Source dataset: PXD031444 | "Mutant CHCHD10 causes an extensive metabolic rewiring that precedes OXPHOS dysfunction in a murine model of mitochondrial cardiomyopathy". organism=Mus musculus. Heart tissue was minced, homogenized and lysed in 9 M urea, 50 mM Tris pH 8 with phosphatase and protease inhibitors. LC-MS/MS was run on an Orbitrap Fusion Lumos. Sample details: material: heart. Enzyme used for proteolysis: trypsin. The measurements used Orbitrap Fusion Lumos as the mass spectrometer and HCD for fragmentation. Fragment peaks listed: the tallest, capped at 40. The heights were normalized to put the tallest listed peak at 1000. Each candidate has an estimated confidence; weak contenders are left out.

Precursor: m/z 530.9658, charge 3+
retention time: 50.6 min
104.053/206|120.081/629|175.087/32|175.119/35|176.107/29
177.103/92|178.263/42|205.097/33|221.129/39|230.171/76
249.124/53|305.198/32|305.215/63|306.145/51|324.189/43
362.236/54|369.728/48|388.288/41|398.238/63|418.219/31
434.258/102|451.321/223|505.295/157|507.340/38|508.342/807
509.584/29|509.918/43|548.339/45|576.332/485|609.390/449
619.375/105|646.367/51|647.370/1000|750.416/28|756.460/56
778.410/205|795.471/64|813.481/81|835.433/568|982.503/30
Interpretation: [TMTpro]-EAAAMGFTGK[TMTpro]
Confidence: 0.99
Mods: a TMTpro tag on the N-terminus and a TMTpro tag on K10; Molecular formula: C58[13C]14H117N13[15N]4O20S; Matched intensity: 91%; Bonds covered: 9 of 9; Neutral mass: 1589.876 Da
Explained peaks: immonium M = 104.053; immonium F = 120.081; int. GF-CO = 177.103; int. GF = 205.097; int. FT-CO = 221.129; int. FT = 249.124; y3++ = 305.198; cleaved tag = 305.215; int. GFT = 306.145; y4-H2O++ = 369.728; y5-H2O++ = 398.238; b1+ = 434.258; y1+ = 451.321; b2+ = 505.295; y2+ = 508.342; a3+ = 548.339; b3+ = 576.332; y3+ = 609.390; a4+ = 619.375; b4+ = 647.370; a5+ = 750.416; y4+ = 756.460; b5+ = 778.410; y5-H2O+ = 795.471; y5+ = 813.481; b6+ = 835.433; b7+ = 982.503